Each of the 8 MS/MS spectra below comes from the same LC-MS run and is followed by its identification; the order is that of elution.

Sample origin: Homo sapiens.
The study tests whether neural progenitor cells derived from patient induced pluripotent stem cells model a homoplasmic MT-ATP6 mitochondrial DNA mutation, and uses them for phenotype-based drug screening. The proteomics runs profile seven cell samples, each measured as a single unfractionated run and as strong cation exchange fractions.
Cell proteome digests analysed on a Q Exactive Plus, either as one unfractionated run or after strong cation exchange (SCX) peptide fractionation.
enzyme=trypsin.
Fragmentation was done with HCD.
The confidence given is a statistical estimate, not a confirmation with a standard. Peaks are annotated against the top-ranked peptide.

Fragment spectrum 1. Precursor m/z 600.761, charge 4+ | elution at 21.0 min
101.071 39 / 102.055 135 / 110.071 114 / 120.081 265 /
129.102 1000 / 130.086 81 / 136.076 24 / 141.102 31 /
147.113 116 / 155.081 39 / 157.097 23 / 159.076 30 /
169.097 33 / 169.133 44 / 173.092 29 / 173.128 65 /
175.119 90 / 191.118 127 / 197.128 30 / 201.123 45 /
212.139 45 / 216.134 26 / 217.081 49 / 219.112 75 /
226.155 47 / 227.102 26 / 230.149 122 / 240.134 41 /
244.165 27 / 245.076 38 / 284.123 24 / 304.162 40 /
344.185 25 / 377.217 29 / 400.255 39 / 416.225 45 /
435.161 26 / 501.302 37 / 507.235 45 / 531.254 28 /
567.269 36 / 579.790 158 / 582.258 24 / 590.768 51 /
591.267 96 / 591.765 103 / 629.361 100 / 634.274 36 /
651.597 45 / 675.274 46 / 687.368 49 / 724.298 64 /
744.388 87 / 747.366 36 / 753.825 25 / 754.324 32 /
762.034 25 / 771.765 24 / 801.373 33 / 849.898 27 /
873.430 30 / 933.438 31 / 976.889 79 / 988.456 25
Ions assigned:
mz,ion
147.113,y1 +K
400.255,y4 +GPV
501.302,y5 +T
629.361,y7 +GA
744.388,y8 +N(+0.98)
873.430,y9 +E
988.456,y10 +D
753.825,y14++
976.889,y18++
651.597,y18+++
675.274,y19+++ +A
724.298,y20+++ +F
230.149,b2 +TK
377.217,b3 +F
129.102,y1-H2O
130.086,y1-NH3
212.139,b2-H2O
102.055,imm(E)
110.071,imm(H)
120.081,imm(F)
754.324,y14++ iso1
Candidate: TKFASDDEHDEHDEN(+0.98)GATGPVK
Certainty: confident
Theoretical neutral mass: 2399.0149 Da | Observed mass: 2399.015 Da

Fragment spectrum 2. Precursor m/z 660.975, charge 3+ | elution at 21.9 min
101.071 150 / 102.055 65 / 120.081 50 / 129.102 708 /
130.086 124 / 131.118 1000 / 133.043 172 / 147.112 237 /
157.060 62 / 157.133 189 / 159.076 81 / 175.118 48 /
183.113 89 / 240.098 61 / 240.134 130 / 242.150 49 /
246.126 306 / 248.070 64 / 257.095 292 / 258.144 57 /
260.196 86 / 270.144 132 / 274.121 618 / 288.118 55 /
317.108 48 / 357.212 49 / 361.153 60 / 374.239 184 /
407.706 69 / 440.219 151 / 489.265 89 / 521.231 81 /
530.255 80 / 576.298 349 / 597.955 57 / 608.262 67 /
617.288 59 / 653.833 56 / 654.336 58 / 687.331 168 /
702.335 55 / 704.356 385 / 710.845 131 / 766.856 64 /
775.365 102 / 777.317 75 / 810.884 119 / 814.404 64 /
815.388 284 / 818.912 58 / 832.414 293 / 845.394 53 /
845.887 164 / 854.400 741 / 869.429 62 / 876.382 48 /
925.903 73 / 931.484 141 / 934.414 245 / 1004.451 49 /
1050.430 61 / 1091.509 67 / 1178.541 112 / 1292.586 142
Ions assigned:
mz,ion
147.112,y1 +K
260.196,y2 +L
374.239,y3 +N
489.265,y4 +D
576.298,y5 +S
704.356,y6 +Q
832.414,y7 +Q
931.484,y8 +V
1091.509,y9 +C(+57.02)
1178.541,y10 +S
1292.586,y11 +N
710.845,y12++ +K
775.365,y13++ +E
810.884,y14++ +A
854.400,y15++ +S
934.414,y16++ +C(+57.02)
274.121,b2 +LC(+57.02)
361.153,b3 +S
1050.430,b9
129.102,y1-H2O
130.086,y1-NH3
357.212,y3-NH3
687.331,y6-NH3
814.404,y7-H2O
815.388,y7-NH3
407.706,y7-H2O++
702.335,y12-NH3++
766.856,y13-NH3++
845.394,y15-H2O++
845.887,y15-NH3++
925.903,y16-NH3++
246.126,a2
159.076,SA internal
240.134,EK-H2O internal
248.070,C(+57.02)S internal
258.144,EK internal
288.118,SAE internal
317.108,SDN internal
101.071,imm(Q)
102.055,imm(E)
133.043,imm(C(cam))
Candidate: LC(+57.02)SAEKNSC(+57.02)VQQSDNLK
Certainty: confident
Theoretical neutral mass: 1979.9041 Da | Observed mass: 1979.903 Da

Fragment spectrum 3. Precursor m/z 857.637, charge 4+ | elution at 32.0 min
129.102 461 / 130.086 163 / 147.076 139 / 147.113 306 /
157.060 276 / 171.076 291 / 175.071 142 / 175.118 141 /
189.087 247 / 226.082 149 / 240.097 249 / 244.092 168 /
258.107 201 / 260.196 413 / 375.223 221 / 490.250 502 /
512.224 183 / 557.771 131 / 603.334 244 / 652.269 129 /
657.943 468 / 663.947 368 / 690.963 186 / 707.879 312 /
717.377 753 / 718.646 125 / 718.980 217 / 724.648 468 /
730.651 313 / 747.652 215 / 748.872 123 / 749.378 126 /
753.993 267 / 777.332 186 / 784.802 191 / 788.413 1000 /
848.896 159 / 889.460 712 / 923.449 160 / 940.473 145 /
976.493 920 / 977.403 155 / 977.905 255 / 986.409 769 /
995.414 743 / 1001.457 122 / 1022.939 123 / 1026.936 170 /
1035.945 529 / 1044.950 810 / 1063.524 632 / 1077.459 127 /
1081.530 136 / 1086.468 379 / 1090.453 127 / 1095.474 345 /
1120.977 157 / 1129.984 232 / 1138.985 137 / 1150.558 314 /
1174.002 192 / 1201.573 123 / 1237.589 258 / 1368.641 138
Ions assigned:
mz,ion
147.113,y1 +K
260.196,y2 +L
375.223,y3 +D
490.250,y4 +D
603.334,y5 +I
717.377,y6 +N
788.413,y7 +A
889.460,y8 +T
976.493,y9 +S
1063.524,y10 +S
1150.558,y11 +S
1237.589,y12 +S
258.107,b2 +EQ
1090.453,b9
995.414,b18++
663.947,b18+++
1044.950,b19++ +V
1095.474,b20++ +T
730.651,b20+++
1138.985,b21++ +S
129.102,y1-H2O
130.086,y1-NH3
240.097,b2-H2O
986.409,b18-H2O++
1035.945,b19-H2O++
1086.468,b20-H2O++
1129.984,b21-H2O++
1174.002,b22-NH3++
147.076,SS-CO internal
157.060,SS-H2O internal
171.076,TS-H2O internal
175.071,SS internal
189.087,TS internal
Candidate: EQHQHSDLDSNQTHSSGTVTSSSSTANIDDLK via the M+1 peak
Certainty: fairly confident
Theoretical neutral mass: 3425.5203 Da | Observed mass: 3426.519 Da (M+1 peak)

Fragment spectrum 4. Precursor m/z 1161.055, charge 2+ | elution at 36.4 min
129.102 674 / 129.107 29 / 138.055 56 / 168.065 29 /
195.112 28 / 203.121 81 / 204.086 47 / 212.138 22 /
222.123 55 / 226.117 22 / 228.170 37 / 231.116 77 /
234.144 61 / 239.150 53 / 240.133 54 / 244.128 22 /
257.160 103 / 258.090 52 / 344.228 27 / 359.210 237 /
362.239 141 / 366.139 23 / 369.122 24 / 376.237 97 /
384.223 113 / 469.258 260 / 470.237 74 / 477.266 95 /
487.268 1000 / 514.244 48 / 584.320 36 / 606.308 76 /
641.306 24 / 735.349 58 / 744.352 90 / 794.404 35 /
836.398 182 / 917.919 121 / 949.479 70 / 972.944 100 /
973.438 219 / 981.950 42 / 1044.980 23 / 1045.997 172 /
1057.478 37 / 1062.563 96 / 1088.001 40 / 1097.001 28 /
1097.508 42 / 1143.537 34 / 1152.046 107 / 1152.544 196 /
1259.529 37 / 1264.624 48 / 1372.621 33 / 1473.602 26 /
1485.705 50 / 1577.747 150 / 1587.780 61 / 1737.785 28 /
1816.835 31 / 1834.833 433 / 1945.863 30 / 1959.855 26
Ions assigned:
mz,ion
234.144,y2 +SK
362.239,y3 +K
477.266,y4 +D
606.308,y5 +E
735.349,y6 +E
836.398,y7 +T
949.479,y8 +I
1062.563,y9 +I
1264.624,y11 +SD
1577.747,y14 +PSE
1737.785,y15 +C(+57.02)
1834.833,y16 +P
917.919,y16++
981.950,y17++ +Q
1045.997,y18++ +K
231.116,b2 +MV
359.210,b3 +K
487.268,b4 +Q
584.320,b5 +P
744.352,b6 +C(+57.02)
1057.478,b9 +PSE
1259.529,b11 +SD
1372.621,b12 +I
1485.705,b13 +I
1959.855,b17
1088.001,b19++ +KS
129.102,y1-H2O
344.228,y3-H2O
1816.835,y16-H2O
1945.863,y17-NH3
972.944,y17-H2O++
973.438,y17-NH3++
469.258,b4-H2O
470.237,b4-NH3
203.121,a2
1152.046,prec-H2O++
1152.544,prec-NH3++
226.117,QP internal
228.170,VK internal
244.128,DK internal
257.160,KQ internal
258.090,PC(+57.02) internal
514.244,KQPC(+57.02) internal
Candidate: MVKQPC(+57.02)PSESDIITEEDKSK
Certainty: confident
Theoretical neutral mass: 2320.0927 Da | Observed mass: 2320.095 Da

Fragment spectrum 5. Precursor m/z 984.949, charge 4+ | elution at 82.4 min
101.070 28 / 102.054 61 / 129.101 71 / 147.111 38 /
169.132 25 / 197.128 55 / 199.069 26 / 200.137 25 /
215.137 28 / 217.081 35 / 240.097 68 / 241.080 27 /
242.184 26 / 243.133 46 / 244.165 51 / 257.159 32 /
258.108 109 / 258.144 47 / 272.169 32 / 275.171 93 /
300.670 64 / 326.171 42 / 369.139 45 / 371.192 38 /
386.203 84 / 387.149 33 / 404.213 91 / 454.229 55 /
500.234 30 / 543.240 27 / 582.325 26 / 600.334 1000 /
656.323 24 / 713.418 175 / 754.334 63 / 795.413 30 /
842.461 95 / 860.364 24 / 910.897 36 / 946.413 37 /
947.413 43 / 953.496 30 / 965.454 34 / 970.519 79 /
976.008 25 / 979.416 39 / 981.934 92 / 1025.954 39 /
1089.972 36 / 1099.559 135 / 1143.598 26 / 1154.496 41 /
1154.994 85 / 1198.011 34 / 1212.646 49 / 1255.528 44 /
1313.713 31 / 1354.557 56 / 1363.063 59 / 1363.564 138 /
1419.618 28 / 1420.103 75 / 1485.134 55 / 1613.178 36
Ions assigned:
mz,ion
147.111,y1 +K
275.171,y2 +Q
404.213,y3 +E
600.334,y5 +PV
300.670,y5++
713.418,y6 +I
842.461,y7 +E
970.519,y8 +Q
1099.559,y9 +E
1212.646,y10 +I
242.184,b2 +LK
795.413,b7
754.334,b13++
910.897,b16++ +PSE
946.413,b17++ +A
981.934,b18++ +A
1089.972,b20++ +SE
1154.496,b21++ +E
1198.011,b22++ +S
1363.063,b25++ +NSE
1419.618,b26++ +I
129.101,y1-H2O
257.159,y2-H2O
258.144,y2-NH3
386.203,y3-H2O
582.325,y5-H2O
953.496,y8-NH3
1354.557,b25-NH3++
169.132,PV-CO internal
197.128,PV internal
199.069,SE-H2O internal
215.137,EI-CO internal
217.081,SE internal
240.097,EQ-H2O internal
243.133,EI internal
258.108,EQ internal
326.171,PVE internal
369.139,EQE-H2O internal
371.192,IEQ internal
387.149,EQE internal
454.229,PVEQ internal
500.234,EIEQ internal
543.240,PSEAAS internal
101.070,imm(Q)
102.054,imm(E)
1154.994,b21++ iso1
1363.564,b25++ iso1
Candidate: LKN(+0.98)GFPHPEPDC(+57.02)NPSEAASEESNSEIEQEIPVEQK
Certainty: confident
Theoretical neutral mass: 3935.7643 Da | Observed mass: 3935.767 Da

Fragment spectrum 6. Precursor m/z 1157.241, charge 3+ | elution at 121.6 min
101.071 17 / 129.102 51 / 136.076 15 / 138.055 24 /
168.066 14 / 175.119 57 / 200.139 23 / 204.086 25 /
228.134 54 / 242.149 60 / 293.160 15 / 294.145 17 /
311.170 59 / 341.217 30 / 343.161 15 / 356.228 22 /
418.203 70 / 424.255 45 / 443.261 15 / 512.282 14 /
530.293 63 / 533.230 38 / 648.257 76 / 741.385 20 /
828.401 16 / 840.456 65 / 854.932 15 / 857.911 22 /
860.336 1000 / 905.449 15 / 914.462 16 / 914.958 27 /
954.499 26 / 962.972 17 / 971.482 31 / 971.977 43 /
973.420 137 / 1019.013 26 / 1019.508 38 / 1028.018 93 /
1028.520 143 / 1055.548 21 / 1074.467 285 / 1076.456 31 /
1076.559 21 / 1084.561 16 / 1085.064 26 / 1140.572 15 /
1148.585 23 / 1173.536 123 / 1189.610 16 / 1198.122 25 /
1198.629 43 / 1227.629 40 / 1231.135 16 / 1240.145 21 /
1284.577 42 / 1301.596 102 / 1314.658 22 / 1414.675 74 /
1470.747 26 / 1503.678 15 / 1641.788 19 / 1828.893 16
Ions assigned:
mz,ion
175.119,y1 +R
418.203,y3 +NE
533.230,y4 +D
648.257,y5 +D
860.336,y7 +PD
973.420,y8 +I
1074.467,y9 +T
1173.536,y10 +V
1301.596,y11 +Q
1414.675,y12 +I
356.228,b3 +KIN
443.261,b4 +S
530.293,b5 +S
741.385,b7 +PN
840.456,b8 +V
954.499,b9 +N
1055.548,b10 +T
1227.629,b12 +TA
1314.658,b13 +S
1470.747,b15 +GV
857.911,b17++ +ED
914.462,b18++ +L
971.482,b19++ +N
1028.018,b20++ +I
1084.561,b21++ +I
1148.585,b22++ +Q
1198.122,b23++ +V
1284.577,y11-NH3
512.282,b5-H2O
905.449,b18-H2O++
962.972,b19-NH3++
1019.013,b20-H2O++
1019.508,b20-NH3++
1189.610,b23-NH3++
1240.145,b24-NH3++
200.139,IN-CO internal
228.134,IN internal
242.149,IQ internal
311.170,PNV internal
341.217,LNI internal
343.161,DLN internal
101.071,imm(Q)
914.958,b18++ iso1
971.977,b19++ iso1
1028.520,b20++ iso1
1085.064,b21++ iso1
1198.629,b23++ iso1
Candidate: KINSSPNVNTTASGVEDLNIIQVTIPDDDNER via the M+1 peak
Certainty: fairly confident
Theoretical neutral mass: 3467.7016 Da | Observed mass: 3468.701 Da (M+1 peak)

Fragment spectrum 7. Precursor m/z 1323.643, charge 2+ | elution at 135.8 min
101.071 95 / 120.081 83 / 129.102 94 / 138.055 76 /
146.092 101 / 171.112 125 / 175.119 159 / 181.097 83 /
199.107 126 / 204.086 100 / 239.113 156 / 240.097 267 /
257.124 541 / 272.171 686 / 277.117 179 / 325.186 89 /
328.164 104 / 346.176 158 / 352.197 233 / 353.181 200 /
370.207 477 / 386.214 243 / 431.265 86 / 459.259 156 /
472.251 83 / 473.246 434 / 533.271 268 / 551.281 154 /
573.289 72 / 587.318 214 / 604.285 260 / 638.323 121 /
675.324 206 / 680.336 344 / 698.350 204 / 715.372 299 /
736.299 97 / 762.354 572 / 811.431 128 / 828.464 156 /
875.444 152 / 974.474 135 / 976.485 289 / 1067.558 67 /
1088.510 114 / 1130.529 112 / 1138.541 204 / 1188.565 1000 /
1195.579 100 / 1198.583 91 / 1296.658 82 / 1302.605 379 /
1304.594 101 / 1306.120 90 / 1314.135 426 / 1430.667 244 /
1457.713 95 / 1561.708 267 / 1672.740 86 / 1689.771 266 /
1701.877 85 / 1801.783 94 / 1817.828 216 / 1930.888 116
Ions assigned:
mz,ion
175.119,y1 +R
272.171,y2 +P
386.214,y3 +N
473.246,y4 +S
604.285,y5 +M
675.324,y6 +A
762.354,y7 +S
875.444,y8 +L
976.485,y9 +T
1188.565,y11 +PD
1302.605,y12 +N
1430.667,y13 +Q
1561.708,y14 +M
1689.771,y15 +Q
1817.828,y16 +Q
1138.541,y20++
257.124,b2 +QQ
370.207,b3 +L
715.372,b6 +PTF
828.464,b7 +L
1457.713,b12
1672.740,y15-NH3
239.113,b2-H2O
240.097,b2-NH3
352.197,b3-H2O
353.181,b3-NH3
551.281,b5-NH3
698.350,b6-NH3
811.431,b7-NH3
1067.558,b9-NH3
1198.583,b10-NH3
101.071,a1
1314.135,prec-H2O++
171.112,PT-CO internal
181.097,PT-H2O internal
199.107,PT internal
328.164,PTF-H2O internal
346.176,PTF internal
459.259,LPTF internal
587.318,PTFLQ internal
120.081,imm(F)
Candidate: QQLPTFLQQMQNPDTLSAMSNPR via the M+1 peak
Certainty: fairly confident
Theoretical neutral mass: 2644.2738 Da | Observed mass: 2645.271 Da (M+1 peak)

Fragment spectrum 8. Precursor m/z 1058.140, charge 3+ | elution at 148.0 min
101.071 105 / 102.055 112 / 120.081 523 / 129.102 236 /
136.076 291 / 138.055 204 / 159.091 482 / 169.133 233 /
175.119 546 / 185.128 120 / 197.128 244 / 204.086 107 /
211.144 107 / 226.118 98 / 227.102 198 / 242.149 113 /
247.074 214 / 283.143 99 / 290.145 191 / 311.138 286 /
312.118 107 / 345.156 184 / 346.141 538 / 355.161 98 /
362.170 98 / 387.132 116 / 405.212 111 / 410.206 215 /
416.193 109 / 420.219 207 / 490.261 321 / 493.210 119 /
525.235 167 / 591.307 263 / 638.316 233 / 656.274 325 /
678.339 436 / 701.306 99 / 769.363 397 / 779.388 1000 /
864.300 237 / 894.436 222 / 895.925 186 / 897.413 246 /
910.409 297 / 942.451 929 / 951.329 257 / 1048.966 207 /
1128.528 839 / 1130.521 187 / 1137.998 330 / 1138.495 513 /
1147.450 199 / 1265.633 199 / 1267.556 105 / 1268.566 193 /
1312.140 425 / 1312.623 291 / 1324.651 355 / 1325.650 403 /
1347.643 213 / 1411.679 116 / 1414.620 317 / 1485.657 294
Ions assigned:
mz,ion
175.119,y1 +R
290.145,y2 +D
490.261,y4 +SL
591.307,y5 +T
678.339,y6 +S
779.388,y7 +T
942.451,y8 +Y
1128.528,y9 +W
1324.651,y11 +PV
1411.679,y12 +S
1137.998,y20++
247.074,b2 +MD
346.141,b3 +V
493.210,b4 +F
656.274,b5 +Y
769.363,b6 +L
897.413,b7 +Q
169.133,PV-CO internal
197.128,PV internal
226.118,QP internal
227.102,PE internal
242.149,LQ internal
283.143,FY-CO internal
311.138,FY internal
355.161,QPE internal
362.170,DVF internal
387.132,PEC(+57.02) internal
405.212,YLQ internal
410.206,VFY internal
525.235,DVFY internal
101.071,imm(Q)
102.055,imm(E)
120.081,imm(F)
136.076,imm(Y)
159.091,imm(W)
1138.495,y20++ iso1
1325.650,y11 iso1
Candidate: MDVFYLQPEC(+57.02)SSSTDSPVWYTSTSLDR via the M+1 peak
Certainty: fairly confident
Theoretical neutral mass: 3170.3849 Da | Observed mass: 3171.398 Da (M+1 peak)